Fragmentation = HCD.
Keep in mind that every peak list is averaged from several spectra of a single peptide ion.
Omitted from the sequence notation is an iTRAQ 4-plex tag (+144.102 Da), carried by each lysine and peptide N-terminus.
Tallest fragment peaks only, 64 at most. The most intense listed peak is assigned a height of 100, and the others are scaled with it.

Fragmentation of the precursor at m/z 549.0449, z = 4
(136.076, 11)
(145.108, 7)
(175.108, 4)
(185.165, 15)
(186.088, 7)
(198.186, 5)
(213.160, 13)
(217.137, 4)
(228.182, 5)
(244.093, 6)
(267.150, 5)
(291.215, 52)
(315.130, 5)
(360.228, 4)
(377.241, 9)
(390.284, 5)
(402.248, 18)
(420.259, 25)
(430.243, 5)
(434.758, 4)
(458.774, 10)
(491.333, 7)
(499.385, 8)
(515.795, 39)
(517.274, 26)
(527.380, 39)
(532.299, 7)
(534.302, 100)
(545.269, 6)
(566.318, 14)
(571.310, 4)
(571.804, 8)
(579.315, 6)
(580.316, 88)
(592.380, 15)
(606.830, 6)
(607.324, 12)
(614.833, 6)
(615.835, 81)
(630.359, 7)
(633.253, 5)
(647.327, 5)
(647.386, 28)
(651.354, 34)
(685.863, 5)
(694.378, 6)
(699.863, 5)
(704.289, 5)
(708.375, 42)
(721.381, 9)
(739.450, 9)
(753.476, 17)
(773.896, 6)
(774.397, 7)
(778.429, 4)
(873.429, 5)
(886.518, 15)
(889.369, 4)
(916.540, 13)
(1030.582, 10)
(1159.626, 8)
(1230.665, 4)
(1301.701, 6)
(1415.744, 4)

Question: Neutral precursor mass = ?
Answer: (m/z − 1.00728) × 4 = 2192.150 Da.

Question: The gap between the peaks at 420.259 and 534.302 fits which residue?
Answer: The residue mass of asparagine (N) is 114.043, which matches the gap of 114.043.

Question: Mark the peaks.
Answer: y1+ +K at 291.22; y2+ +E at 420.26; y3+ +N at 534.30; y4+ +L at 647.39; y5+ +M at 778.43; b3+ +RLI at 527.38; b5+ +PE at 753.48; b5++ at 377.24; b6+ +Y at 916.54; b6++ at 458.77; b7+ +N at 1030.58; b7++ at 515.80; b8+ +E at 1159.63; b8++ at 580.32; b9+ +A at 1230.67; b9++ at 615.84; b10+ +A at 1301.70; b10++ at 651.35; b11+ +N at 1415.74; b11++ at 708.38; b12++ +M at 773.90; y2-H2O+ at 402.25; y3-NH3+ at 517.27; y4-NH3+ at 630.36; b8-H2O++ at 571.31; b8-NH3++ at 571.80; b9-H2O++ at 606.83; b9-NH3++ at 607.32; b11-NH3++ at 699.86; a3+ at 499.39; int AN at 186.09; int NE at 244.09; int NEA at 315.13; int PEYNE at 633.25; int PEYNEA at 704.29; imm. Y at 136.08; tag ion at 145.11; b12++ isotope at 774.40

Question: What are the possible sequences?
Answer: RLIPEYNEAANMLNEK
Confidence: 99%
Lower-ranked matches: none in contention

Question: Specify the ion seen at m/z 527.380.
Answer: That peak, m/z 527.380, is b3+: the first 3 residues (RLI), charge 1+.

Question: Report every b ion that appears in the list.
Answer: b3, b5, b6, b7, b8, b9, b10, b11 and b12.

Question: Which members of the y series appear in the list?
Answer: y1, y2, y3, y4 and y5.